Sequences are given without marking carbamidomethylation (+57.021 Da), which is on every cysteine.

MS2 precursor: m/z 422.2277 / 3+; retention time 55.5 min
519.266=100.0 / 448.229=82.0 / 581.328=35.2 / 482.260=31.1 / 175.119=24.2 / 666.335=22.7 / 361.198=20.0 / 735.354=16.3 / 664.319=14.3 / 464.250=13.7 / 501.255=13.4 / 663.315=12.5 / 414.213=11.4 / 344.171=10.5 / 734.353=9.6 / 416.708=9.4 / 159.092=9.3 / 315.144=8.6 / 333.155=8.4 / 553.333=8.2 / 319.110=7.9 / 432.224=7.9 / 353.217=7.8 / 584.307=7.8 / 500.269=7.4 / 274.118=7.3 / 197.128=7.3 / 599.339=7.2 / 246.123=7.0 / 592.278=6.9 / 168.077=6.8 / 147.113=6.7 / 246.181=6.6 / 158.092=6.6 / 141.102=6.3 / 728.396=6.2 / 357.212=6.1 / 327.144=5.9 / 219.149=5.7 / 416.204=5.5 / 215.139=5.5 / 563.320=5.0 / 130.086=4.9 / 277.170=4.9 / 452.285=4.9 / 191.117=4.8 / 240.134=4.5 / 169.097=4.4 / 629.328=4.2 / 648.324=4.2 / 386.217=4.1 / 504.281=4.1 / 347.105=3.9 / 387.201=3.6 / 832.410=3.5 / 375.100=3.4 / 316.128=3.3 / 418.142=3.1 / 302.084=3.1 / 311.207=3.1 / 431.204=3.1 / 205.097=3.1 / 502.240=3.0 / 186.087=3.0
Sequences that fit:
#1 ELKEVFASWR (confidence 99%)
Formula: C59H89N15O16
Monoisotopic mass: 1263.6612 Da
Precursor error: +0.1 ppm
Intensity explained: 61%
Measured neutral mass: 1263.661 Da
Order not fixed by the main ion series: E1-E4
Fragment assignments:
ion	m/z
y1-NH3	158.09
imm. W	159.09
y1	175.12
a2	215.14
int SW-CO	246.12
int SW	274.12
y2-NH3	344.17
b3-H2O	353.22
int KEV	357.21
y2	361.20
y3-NH3	431.20
y3	448.23
b4-H2O	482.26
b4	500.27
y4-H2O	501.26
y4-NH3	502.24
int KEVF	504.28
y4	519.27
b5-H2O	581.33
b5	599.34
y5-H2O	648.32
y5	666.34
b6-H2O	728.40

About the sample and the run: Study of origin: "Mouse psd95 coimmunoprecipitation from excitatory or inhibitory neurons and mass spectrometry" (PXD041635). The sample was sourced from Mus musculus. The sample: genotype: PSD95-GFP knock-in, Cre in vGAT inhibitory neurons; neuron type: inhibitory; extract: GFP nanobody pull-down of PSD95 complexes. Peptides were produced with trypsin as the protease. Instrument and fragmentation method: LTQ, HCD.